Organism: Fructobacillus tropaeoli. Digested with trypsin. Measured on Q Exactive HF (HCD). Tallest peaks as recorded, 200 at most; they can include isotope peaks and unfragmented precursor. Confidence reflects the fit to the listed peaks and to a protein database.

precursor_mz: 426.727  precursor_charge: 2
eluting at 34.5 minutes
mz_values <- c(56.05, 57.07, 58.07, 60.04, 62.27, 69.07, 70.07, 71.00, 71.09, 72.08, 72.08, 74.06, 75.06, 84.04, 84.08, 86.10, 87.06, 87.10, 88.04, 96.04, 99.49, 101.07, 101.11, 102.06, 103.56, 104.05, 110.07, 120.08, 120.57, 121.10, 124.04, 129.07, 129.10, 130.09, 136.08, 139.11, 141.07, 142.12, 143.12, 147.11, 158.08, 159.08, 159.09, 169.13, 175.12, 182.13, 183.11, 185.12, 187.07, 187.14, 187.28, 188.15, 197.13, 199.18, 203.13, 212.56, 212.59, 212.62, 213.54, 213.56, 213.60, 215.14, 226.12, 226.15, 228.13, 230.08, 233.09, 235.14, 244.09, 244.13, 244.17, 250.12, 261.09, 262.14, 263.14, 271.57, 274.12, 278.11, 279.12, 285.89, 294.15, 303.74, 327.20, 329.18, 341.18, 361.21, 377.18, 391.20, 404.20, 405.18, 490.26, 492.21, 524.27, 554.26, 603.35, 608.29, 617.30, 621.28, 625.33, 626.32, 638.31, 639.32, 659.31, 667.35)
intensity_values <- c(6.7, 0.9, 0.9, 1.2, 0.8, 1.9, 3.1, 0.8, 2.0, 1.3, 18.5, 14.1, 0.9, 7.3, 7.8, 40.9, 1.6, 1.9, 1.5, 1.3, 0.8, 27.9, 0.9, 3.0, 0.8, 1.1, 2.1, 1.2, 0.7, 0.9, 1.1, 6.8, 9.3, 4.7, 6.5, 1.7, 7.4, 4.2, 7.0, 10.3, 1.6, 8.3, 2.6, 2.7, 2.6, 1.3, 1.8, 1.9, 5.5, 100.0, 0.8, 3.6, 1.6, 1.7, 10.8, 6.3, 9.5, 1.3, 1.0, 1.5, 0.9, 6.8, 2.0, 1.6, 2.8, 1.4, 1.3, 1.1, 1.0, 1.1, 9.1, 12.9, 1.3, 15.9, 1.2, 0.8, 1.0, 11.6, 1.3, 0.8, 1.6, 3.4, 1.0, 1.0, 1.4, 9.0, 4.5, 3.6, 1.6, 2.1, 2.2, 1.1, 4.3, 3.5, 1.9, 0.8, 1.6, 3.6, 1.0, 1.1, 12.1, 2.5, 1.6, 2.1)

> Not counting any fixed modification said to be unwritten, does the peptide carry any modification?
Negative.

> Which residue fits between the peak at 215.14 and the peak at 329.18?
Between the peaks lies a gap of 114.04, matching asparagine (N), for which the residue mass is 114.04.

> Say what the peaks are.
| m/z | ion |
|---|---|
| 72.08 | imm V |
| 74.06 | a1 |
| 84.08 | imm K-NH3 |
| 86.10 | imm L/I |
| 87.06 | imm N |
| 87.10 | imm L/I isotope |
| 88.04 | imm D |
| 101.11 | imm K |
| 129.10 | y1-H2O |
| 130.09 | y1-NH3 |
| 136.08 | imm Y |
| 147.11 | y1 |
| 187.14 | a2 |
| 188.15 | a2 isotope |
| 197.13 | b2-H2O |
| 215.14 | b2 |
| 228.13 | int. IN |
| 235.14 | int. YV-CO |
| 244.13 | y2-H2O |
| 250.12 | int. NY-CO |
| 262.14 | y2 |
| 263.14 | int. YV |
| 278.11 | int. NY |
| 279.12 | int. NY isotope |
| 329.18 | b3 |
| 361.21 | y3 |
| 377.18 | int. NYV |
| 391.20 | int. INY |
| 490.26 | int. INYV |
| 524.27 | y4 |
| 621.28 | y5-NH3 |
| 638.31 | y5 |
| 639.32 | y5 isotope |

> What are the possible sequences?
TINYVDK [very strong]

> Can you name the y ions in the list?
y1, y2, y3, y4 and y5.

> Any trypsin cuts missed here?
None present.